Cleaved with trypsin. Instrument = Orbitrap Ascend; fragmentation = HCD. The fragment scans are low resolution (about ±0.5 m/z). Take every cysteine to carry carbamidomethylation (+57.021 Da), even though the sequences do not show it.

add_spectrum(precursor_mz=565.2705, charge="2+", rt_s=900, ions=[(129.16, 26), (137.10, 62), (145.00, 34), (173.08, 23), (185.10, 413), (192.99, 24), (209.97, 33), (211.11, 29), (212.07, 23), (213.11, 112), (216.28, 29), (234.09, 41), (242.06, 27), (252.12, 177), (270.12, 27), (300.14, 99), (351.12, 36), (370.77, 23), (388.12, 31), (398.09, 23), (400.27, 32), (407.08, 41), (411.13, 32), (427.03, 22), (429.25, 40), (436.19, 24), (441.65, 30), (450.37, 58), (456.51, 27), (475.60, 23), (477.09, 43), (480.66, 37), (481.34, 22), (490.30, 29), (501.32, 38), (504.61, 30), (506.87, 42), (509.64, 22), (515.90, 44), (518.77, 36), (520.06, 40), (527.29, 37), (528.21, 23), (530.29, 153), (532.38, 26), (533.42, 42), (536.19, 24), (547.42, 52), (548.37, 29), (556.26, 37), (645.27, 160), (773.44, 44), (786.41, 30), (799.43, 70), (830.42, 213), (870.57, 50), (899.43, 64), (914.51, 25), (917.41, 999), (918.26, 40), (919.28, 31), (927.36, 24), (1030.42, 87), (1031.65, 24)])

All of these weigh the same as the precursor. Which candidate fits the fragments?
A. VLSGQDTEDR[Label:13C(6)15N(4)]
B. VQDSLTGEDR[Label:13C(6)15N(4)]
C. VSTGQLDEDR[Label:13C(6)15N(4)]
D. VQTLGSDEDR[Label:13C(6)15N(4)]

Answer: A
Matched b and y fragment ions: 11 for A, 7 for B, 6 for C and 6 for D.

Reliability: secure
Interpreted peaks: y1 at 185.10; b2 at 213.11; y2 or b3 at 300.14; y3 at 429.25; y4 at 530.29; y5 at 645.27; b8 or y7 at 830.42; y8-H2O at 899.43; y8 at 917.41; y8 isotope at 918.26; b9-H2O at 927.36; y9 at 1030.42